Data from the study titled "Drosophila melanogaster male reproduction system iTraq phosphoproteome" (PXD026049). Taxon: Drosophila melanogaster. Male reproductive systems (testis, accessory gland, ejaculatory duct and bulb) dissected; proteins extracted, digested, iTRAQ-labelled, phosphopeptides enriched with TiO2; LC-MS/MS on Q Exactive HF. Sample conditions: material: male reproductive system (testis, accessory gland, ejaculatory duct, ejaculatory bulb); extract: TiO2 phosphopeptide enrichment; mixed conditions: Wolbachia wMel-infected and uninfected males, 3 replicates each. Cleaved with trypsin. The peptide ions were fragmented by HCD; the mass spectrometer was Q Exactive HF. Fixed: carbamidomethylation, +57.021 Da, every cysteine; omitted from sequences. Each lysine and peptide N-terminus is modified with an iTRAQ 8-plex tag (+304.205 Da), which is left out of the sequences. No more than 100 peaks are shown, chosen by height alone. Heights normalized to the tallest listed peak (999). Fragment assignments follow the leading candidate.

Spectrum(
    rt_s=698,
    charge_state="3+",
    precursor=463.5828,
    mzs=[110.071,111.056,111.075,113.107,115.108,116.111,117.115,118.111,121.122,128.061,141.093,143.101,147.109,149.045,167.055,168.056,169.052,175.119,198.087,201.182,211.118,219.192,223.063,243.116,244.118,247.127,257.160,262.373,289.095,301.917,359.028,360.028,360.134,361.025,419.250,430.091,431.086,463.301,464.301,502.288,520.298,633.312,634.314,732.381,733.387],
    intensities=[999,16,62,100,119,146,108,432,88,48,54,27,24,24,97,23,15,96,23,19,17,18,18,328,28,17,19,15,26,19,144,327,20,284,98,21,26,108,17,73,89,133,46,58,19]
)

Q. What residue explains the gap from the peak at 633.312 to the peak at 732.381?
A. The step is 99.069; valine (V) has residue mass 99.068 and matches it.

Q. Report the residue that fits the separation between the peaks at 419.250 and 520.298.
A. A difference of 101.048 is observed; it matches threonine (T), residue mass 101.048.

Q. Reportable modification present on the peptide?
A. No, none to report.

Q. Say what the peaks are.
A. imm(H) 110.071; imm(H) isotope 111.075; tag reporter 113.107; tag reporter 115.108; tag reporter 116.111; tag reporter 117.115; tag reporter 118.111; tag reporter 121.122; y1 175.119; y2-NH3 257.160; int. GCA 289.095; int. GCAA 360.134; b1 419.250; b2-H2O 502.288; b2 520.298; y6 633.312; y6 isotope 634.314; y7 732.381; y7 isotope 733.387

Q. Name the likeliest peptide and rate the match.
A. NTHVGCAAVR 99%

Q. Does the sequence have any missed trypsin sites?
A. Missed cleavages: none.

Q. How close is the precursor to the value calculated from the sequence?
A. Calc. m/z 463.5839, error -2.3 ppm.

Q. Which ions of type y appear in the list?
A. y1, y6 and y7.